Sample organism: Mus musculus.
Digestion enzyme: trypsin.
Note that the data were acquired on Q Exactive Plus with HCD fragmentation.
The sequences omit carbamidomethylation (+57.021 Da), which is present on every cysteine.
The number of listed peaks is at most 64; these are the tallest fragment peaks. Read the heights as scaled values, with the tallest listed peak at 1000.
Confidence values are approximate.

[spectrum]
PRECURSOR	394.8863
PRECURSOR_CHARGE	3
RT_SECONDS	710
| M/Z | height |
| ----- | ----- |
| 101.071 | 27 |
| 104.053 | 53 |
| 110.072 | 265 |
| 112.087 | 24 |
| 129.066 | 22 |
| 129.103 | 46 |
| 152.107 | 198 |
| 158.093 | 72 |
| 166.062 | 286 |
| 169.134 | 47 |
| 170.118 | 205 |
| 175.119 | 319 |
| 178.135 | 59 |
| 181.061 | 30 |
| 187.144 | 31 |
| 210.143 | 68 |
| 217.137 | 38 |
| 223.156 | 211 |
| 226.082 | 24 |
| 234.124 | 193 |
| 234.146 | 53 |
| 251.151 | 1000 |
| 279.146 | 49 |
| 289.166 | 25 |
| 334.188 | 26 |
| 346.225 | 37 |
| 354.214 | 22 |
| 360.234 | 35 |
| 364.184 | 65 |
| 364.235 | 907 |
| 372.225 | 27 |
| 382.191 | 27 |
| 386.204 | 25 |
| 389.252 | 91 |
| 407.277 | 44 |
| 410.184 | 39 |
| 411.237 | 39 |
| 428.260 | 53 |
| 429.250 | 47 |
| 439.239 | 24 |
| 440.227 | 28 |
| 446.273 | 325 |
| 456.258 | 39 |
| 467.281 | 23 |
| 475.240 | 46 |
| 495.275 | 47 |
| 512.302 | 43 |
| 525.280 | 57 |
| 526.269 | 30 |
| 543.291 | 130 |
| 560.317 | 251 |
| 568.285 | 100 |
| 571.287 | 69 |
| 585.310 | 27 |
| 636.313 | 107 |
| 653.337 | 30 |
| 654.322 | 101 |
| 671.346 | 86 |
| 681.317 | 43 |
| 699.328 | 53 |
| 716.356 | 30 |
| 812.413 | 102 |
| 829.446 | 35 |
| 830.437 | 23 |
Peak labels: 175.119 -> y1 +R; 389.252 -> y2 +K[hydroxyisobutyryl]; 446.273 -> y3 +G; 560.317 -> y4 +N; 251.151 -> b2 +IH; 364.235 -> b3 +L; 495.275 -> b4 +M; 158.093 -> y1-NH3; 372.225 -> y2-NH3; 428.260 -> y3-H2O; 429.250 -> y3-NH3; 543.291 -> y4-NH3; 671.346 -> y5-NH3; 346.225 -> b3-H2O; 223.156 -> a2; 467.281 -> a4; 382.191 -> int(HLM); 386.204 -> int(NGK[hydroxyisobutyryl]); 101.071 -> immonium Q; 104.053 -> immonium M; 110.072 -> immonium H; 112.087 -> immonium R-NH3
Likeliest peptide: IHLMQNGK[hydroxyisobutyryl]R (0.90)
Monoisotopic mass: 1181.6339 Da
Precursor error: +2.7 ppm
Bond coverage: 7 of 8
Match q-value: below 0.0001
Observed mass: 1181.637 Da